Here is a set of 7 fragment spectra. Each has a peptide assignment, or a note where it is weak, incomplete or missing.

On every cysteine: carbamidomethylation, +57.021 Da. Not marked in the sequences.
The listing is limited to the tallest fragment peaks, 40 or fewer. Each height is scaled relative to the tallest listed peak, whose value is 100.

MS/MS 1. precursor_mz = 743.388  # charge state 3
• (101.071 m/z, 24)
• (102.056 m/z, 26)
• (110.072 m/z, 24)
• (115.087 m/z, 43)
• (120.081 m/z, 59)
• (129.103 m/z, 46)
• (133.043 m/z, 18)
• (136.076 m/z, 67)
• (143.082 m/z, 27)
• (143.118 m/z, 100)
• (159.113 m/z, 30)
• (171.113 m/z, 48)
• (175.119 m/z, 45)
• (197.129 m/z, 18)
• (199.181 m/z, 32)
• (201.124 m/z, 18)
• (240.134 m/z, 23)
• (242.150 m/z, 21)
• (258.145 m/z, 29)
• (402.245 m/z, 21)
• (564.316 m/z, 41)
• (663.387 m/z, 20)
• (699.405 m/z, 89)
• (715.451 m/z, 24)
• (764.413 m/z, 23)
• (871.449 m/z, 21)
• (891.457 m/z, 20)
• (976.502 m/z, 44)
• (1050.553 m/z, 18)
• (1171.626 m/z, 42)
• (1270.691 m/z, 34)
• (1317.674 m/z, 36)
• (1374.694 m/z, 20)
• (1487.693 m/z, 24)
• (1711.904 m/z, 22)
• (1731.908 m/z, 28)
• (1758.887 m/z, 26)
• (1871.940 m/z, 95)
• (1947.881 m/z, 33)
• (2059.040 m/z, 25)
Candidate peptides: {"GISVCAEQIVTEIEPPEKTK": "good"}
Bond coverage: 7 of 19
Source protein: HEAT repeat-containing protein 1 (HEATR1, A0A8V0Y8Z0)
Location: 1242-1261
Precursor neutral mass: 2227.142 Da
Order taken from the database: G1-I2, A6-I9, T11-E14, P15-K20
Matched peaks: y6 (699.405) | y10 (1171.626) | y11 (1270.691) | y15 (1711.904) | y16 (1871.940) | b2 (171.113) | b3 (258.145) | y1-H2O (129.103) | b3-H2O (240.134) | a2 (143.118) | imm(Q) (101.071) | imm(E) (102.056) | imm(C(cam)) (133.043)

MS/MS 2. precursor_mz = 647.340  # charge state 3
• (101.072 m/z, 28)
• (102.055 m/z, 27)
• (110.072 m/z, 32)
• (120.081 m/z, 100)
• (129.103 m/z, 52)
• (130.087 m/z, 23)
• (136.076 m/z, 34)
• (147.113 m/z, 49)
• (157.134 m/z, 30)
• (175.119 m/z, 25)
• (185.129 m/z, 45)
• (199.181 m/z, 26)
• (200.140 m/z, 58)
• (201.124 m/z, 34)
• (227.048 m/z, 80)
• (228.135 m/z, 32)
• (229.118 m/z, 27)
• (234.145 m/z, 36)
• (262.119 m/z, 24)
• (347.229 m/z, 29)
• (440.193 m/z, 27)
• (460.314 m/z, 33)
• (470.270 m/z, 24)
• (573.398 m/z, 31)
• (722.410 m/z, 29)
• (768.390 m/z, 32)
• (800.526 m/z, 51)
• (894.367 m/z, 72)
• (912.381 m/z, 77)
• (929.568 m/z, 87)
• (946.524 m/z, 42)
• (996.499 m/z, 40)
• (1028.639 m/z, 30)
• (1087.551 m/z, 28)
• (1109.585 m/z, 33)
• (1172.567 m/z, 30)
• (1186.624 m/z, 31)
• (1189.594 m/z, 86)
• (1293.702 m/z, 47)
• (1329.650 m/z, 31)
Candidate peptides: {"SNHTAQDSAVENLLLLSK": "firm"}
Bond coverage: 9 of 17
Source protein: DNA-binding protein Ikaros (IKZF1, O42410)
Location: 361-378
Precursor neutral mass: 1938.998 Da
Order taken from the database: S1-T4, A5-A9, N12-L13
Matched peaks: y1 (147.113) | y2 (234.145) | y3 (347.229) | y4 (460.314) | y5 (573.398) | y7 (800.526) | y8 (929.568) | y9 (1028.639) | b4 (440.193) | b9 (912.381) | y1-H2O (129.103) | y1-NH3 (130.087) | b9-H2O (894.367) | imm(Q) (101.072) | imm(E) (102.055) | imm(H) (110.072)

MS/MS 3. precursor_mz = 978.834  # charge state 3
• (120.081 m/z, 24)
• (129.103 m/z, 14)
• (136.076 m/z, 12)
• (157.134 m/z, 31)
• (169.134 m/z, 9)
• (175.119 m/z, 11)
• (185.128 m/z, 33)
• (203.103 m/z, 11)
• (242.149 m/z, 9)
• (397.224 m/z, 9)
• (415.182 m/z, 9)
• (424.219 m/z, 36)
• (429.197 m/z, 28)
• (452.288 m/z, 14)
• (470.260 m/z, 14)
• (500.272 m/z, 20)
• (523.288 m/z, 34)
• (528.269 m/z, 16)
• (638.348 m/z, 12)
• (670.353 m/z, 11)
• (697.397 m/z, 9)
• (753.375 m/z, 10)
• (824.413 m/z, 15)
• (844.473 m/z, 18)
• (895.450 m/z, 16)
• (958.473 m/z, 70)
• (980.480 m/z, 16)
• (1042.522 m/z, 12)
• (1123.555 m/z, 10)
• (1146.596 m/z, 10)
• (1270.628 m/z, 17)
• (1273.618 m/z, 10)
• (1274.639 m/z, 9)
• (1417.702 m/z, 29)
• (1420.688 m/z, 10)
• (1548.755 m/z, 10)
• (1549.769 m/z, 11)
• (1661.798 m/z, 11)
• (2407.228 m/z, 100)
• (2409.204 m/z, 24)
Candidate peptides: {"ALEDVPLSTFSIIQFSLDPEYVASHR": "good"}
Bond coverage: 8 of 25
Precursor neutral mass: 2933.480 Da
Order taken from the database: A1-L2, E3-D4, P6-I13, S16-D18, P19-H25
Matched peaks: y1 (175.119) | y8 (958.473) | y11 (1273.618) | y12 (1420.688) | y13 (1548.755) | y21 (2407.228) | b2 (185.128) | b4 (429.197) | b5 (528.269) | y20-H2O 2+ (1146.596) | a2 (157.134) | a5 (500.272) | internal IQ (242.149) | imm(F) (120.081) | imm(Y) (136.076) | y13 isotope (1549.769)

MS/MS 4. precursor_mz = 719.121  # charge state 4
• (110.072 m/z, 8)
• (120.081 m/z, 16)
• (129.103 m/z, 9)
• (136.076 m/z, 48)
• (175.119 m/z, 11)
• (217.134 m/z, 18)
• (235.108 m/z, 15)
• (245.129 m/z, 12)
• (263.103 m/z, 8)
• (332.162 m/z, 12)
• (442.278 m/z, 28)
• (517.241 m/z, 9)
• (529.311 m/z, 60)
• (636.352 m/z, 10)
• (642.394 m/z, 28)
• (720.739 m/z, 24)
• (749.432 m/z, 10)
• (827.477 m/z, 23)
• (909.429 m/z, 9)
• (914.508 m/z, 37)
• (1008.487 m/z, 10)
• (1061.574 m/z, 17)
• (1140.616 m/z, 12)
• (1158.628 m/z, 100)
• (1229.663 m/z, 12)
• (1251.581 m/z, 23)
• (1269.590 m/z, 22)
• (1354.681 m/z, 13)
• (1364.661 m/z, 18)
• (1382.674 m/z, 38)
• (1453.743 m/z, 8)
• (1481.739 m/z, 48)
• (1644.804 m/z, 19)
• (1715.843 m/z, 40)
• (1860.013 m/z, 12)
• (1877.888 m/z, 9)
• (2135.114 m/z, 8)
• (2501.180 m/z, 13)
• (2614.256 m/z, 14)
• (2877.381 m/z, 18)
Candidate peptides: {"HKGVDVICTDGSIVYAPFSGQLSGPIR": "firm"}
Bond coverage: 14 of 26
Precursor neutral mass: 2872.455 Da
Order taken from the database: H1-V6, C8-S12, G20-Q21, G24-I26
Matched peaks: y1 (175.119) | y4 (442.278) | y5 (529.311) | y6 (642.394) | y8 (827.477) | y9 (914.508) | y10 (1061.574) | y11 (1158.628) | y12 (1229.663) | b6 (636.352) | b7 (749.432) | b12 (1269.590) | b13 (1382.674) | b14 (1481.739) | b15 (1644.804) | b16 (1715.843) | y11-H2O (1140.616) | b12-H2O (1251.581) | b13-H2O (1364.661) | a13 (1354.681) | a14 (1453.743) | internal PF-CO (217.134) | internal YA (235.108) | internal PF (245.129) | internal YAP (332.162) | internal PFSGQ (517.241) | imm(H) (110.072) | imm(F) (120.081) | imm(Y) (136.076)

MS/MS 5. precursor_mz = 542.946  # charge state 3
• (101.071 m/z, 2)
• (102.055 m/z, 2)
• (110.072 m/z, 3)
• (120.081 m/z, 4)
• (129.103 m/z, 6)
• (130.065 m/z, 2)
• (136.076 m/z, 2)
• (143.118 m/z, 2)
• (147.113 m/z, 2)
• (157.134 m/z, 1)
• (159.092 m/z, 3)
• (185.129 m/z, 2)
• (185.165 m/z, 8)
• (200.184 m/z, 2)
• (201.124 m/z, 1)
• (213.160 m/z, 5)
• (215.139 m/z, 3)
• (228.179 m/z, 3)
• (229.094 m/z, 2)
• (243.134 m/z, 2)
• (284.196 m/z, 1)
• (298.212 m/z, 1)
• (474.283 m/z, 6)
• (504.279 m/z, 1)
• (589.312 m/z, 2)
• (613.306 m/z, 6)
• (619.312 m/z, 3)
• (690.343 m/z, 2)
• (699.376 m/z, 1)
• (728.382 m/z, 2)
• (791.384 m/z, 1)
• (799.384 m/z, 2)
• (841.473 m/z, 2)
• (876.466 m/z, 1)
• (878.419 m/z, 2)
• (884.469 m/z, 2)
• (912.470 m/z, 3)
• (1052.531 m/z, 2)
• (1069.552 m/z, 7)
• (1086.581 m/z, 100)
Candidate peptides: {"QAIHLWSTGEETVR": "fair"}
Precursor neutral mass: 1625.816 Da
Matched peaks: y4 (504.279) | y6 (690.343) | y7 (791.384) | y8 (878.419) | a1 (101.071) | imm(E) (102.055) | imm(H) (110.072) | imm(W) (159.092)

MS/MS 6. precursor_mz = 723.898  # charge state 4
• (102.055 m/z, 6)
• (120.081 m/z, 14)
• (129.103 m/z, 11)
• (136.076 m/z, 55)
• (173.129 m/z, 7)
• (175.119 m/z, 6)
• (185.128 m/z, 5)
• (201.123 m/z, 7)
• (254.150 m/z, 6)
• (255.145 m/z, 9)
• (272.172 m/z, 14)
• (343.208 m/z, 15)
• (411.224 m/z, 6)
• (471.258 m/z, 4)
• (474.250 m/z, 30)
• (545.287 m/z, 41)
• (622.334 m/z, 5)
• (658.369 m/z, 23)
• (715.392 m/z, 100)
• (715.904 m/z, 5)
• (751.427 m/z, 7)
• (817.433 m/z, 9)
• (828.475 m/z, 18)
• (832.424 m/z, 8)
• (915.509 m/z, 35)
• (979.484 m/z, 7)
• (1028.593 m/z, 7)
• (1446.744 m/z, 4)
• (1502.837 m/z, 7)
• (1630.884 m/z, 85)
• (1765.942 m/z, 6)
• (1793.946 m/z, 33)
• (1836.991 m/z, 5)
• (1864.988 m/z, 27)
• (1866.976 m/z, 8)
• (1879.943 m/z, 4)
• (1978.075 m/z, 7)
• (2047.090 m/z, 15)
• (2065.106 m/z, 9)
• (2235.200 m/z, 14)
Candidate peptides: {"NKEVFDVFKLPLAEYALSLGLAMAPR": "good"}
Bond coverage: 17 of 25
Source protein: Probable ATP-dependent RNA helicase DDX10 (DDX10, Q5ZJF6)
Location: 489-514
Precursor neutral mass: 2891.563 Da
Order taken from the database: N1-V4, F5-V7, K9-L12
Matched peaks: y1 (175.119) | y2 (272.172) | y3 (343.208) | y4 (474.250) | y5 (545.287) | y6 (658.369) | y7 (715.392) | y8 (828.475) | y9 (915.509) | y10 (1028.593) | b4 (471.258) | b7 (832.424) | b8 (979.484) | b12 2+ (715.904) | b13 2+ (751.427) | b14 (1630.884) | b15 (1793.946) | b16 (1864.988) | b16 3+ (622.334) | b17 (1978.075) | b18 (2065.106) | b20 (2235.200) | y2-NH3 (255.145) | b18-H2O (2047.090) | a16 (1836.991) | internal LS-CO (173.129) | internal LA (185.128) | internal LS (201.123) | internal PLAE (411.224) | imm(E) (102.055) | imm(F) (120.081) | imm(Y) (136.076)

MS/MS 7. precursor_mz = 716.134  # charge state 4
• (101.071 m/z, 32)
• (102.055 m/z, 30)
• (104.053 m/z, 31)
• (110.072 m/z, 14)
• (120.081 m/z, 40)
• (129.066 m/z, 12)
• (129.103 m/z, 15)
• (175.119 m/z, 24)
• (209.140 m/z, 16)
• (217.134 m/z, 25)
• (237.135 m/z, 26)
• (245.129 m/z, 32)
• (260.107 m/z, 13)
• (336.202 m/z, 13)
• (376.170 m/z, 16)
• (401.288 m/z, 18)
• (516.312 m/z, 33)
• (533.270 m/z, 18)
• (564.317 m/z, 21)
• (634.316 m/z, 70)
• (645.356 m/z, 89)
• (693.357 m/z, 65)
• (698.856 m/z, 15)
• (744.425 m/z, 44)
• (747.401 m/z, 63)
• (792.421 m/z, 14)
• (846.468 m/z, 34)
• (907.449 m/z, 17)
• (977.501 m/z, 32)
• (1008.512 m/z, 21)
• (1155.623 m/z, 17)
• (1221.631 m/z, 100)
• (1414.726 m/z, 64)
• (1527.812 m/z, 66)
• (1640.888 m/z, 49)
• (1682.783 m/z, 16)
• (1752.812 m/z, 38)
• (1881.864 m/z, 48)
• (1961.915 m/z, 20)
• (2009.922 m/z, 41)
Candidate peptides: {"EKKELLDEAVMQLLPFMVITNANSK": "good"}
Bond coverage: 9 of 24
Source protein: HEAT repeat-containing protein 1 (HEATR1, A0A8V0Y8Z0)
Location: 670-694
Precursor neutral mass: 2860.507 Da
Order taken from the database: E1-V10, M11-Q12, P15-F16, N21-K25
Matched peaks: y5 (533.270) | y6 (634.316) | y7 (747.401) | y8 (846.468) | y9 (977.501) | y11 (1221.631) | b10 (1155.623) | b12 (1414.726) | b13 (1527.812) | b14 (1640.888) | y1-H2O (129.103) | b12-H2O 2+ (698.856) | a1 (102.055) | internal PF-CO (217.134) | internal PF (245.129) | internal MQ (260.107) | internal PFM (376.170) | imm(Q) (101.071) | imm(M) (104.053) | imm(F) (120.081)

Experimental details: Source species: Gallus gallus. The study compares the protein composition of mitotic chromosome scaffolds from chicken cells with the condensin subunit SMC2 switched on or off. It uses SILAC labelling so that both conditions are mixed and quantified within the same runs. Digestion was done with trypsin. Tandem mass spectra were obtained on LTQ Orbitrap Velos.